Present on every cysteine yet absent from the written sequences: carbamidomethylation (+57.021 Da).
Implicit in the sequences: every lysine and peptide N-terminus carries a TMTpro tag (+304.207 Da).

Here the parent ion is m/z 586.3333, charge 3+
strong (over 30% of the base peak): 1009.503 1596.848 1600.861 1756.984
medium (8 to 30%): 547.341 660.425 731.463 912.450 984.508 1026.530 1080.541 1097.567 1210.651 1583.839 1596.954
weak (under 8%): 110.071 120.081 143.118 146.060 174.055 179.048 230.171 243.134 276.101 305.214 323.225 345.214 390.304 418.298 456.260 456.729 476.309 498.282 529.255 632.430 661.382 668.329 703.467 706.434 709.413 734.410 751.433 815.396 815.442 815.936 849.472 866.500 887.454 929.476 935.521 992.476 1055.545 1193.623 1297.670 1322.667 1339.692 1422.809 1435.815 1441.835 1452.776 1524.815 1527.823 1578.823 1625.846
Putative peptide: LEIAPPFRPRPC (secure, 99%)
Mass error: +0.1 ppm; Intensity explained: 56%; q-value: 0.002; Protein: Protein kinase C gamma type (Prkcg, P63319); Residues: 625-636; Order not shown by the fragments: P6-R8, P9-R10
Peak assignments: 120.08 is imm. F | 179.05 is y(1) | 243.13 is EI internal | 276.10 is y(2) | 305.21 is tag ion | 390.30 is a(1) | 418.30 is b(1) | 456.73 is y(7)-NH3++ | 498.28 is PPFR internal | 529.26 is y(4) | 547.34 is b(2) | 632.43 is a(3) | 660.43 is b(3) | 668.33 is y(5)-NH3 | 703.47 is a(4) | 731.46 is b(4) | 751.43 is PPFRPR internal | 815.40 is y(6)-NH3 | 912.45 is y(7)-NH3 | 929.48 is y(7) | 1009.50 is y(8)-NH3 | 1026.53 is y(8) | 1080.54 is y(9)-NH3 | 1097.57 is y(9) | 1193.62 is y(10)-NH3 | 1210.65 is y(10) | 1322.67 is y(11)-NH3 | 1339.69 is y(11) | 1756.98 is prec

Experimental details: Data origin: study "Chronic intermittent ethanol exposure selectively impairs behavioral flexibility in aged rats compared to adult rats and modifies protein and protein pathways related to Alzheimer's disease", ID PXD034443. Origin (species): Rattus norvegicus. Sample conditions: material: hippocampus; time: young adult (8 weeks old at start); tmt mix: ethanol gavage and water gavage rats; fraction: 15. Cleavage enzyme: trypsin. Instrument: Q Exactive HF.